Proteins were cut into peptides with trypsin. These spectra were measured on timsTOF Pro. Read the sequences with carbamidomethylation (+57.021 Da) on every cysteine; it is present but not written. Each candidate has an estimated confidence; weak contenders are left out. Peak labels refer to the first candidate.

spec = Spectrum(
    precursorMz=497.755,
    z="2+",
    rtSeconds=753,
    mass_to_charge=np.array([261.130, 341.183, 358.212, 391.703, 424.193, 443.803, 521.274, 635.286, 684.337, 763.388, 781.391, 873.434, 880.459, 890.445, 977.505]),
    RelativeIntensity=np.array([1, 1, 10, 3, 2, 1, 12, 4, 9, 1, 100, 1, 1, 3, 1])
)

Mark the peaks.
y3 +PNK at 358.212 | y4 +Y at 521.274 | y5 +Y at 684.337 | y6 +P at 781.391 | y7 +V at 880.459 | y3-NH3 at 341.183 | int PYYPN at 635.286

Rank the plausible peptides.
NVPYYPNK - 99%

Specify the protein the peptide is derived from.
NADH dehydrogenase [ubiquinone] 1 alpha subcomplex subunit 12 (AM587_10006796, W2LRD3), residues 153 to 160.

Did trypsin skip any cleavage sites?
There are none.

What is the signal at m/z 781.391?
The identity of the m/z 781.391 peak is y6: the last 6 residues (PYYPNK), charge 1+.

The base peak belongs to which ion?
What appears at m/z 781.391 is y6, namely the last 6 residues (PYYPNK), charge 1+.